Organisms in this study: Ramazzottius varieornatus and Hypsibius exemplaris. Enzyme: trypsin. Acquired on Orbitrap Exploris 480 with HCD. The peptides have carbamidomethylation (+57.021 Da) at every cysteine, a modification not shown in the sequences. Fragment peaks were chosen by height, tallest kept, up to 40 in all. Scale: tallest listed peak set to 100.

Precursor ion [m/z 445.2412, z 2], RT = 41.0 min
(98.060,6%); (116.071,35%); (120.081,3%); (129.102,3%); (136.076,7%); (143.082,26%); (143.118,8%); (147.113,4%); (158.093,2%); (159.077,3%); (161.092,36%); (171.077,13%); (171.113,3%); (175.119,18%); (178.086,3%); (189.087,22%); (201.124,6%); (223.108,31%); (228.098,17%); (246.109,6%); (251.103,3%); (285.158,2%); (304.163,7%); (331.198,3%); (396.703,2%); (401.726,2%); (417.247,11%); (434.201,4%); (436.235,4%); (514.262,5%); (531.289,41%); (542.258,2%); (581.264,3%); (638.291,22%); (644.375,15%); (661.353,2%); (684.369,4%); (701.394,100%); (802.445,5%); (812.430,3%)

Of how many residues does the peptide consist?
It contains 8 residues.

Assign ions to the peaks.
175.119 y1 +R, 304.163 y2 +E, 417.247 y3 +L, 531.289 y4 +N, 644.375 y5 +L, 701.394 y6 +G, 802.445 y7 +T, 401.726 y7^2, 189.087 b2 +ST, 246.109 b3 +G, 158.093 y1-NH3, 514.262 y4-NH3, 684.369 y6-NH3, 171.077 b2-H2O, 228.098 b3-H2O, 161.092 a2, 436.235 prec-H2O^2, 143.118 internal GL-CO, 159.077 internal TG, 171.113 internal GL, 285.158 internal GLN

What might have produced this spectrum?
STGLNLER (confidence 99%)

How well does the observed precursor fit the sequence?
Theoretical m/z 445.2405; mass error +1.5 ppm.

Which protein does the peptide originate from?
Pyruvate carboxylase (RvY_02023-1, A0A1D1UM40, Ramazzottius varieornatus), residues 843 to 850.

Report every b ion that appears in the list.
b2 and b3.